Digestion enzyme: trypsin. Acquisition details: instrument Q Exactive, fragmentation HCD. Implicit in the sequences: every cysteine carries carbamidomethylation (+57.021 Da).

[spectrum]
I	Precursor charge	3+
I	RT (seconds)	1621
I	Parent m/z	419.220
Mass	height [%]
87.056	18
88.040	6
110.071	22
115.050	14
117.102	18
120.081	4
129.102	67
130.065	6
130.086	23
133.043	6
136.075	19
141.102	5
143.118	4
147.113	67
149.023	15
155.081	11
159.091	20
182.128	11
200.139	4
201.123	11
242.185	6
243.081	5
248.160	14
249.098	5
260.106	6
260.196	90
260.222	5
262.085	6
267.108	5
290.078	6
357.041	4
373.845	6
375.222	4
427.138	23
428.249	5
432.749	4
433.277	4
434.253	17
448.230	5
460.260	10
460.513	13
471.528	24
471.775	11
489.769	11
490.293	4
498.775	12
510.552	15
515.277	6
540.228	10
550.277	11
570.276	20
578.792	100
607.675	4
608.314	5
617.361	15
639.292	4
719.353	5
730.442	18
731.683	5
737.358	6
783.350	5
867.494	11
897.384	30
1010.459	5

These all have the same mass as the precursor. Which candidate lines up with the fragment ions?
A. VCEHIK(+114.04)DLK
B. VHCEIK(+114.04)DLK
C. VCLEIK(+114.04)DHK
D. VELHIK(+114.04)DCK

Answer: A, VCEHIK(+114.04)DLK.

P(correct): 0.99
Annotated peaks:
  578.792 y8 2+
  260.196 y2
  129.102 y1-H2O
  147.113 y1
  427.138 int(CEH)
  130.086 y1-NH3
  110.071 Imm-H
  570.276 y8-NH3 2+
  730.442 y5
  434.253 y6 2+
  617.361 y4
  498.775 y7 2+
  867.494 y6
  489.769 y7-H2O 2+
  262.085 int(CE-CO)
  88.040 Imm-D
  290.078 int(CE)
  242.185 y2-H2O
  133.043 Imm-C(cam)
  260.106 b2
  267.108 int(EH)
  249.098 int(EH-H2O)
  608.314 int(HIK(+114.04)D)
  639.292 b5
  375.222 y3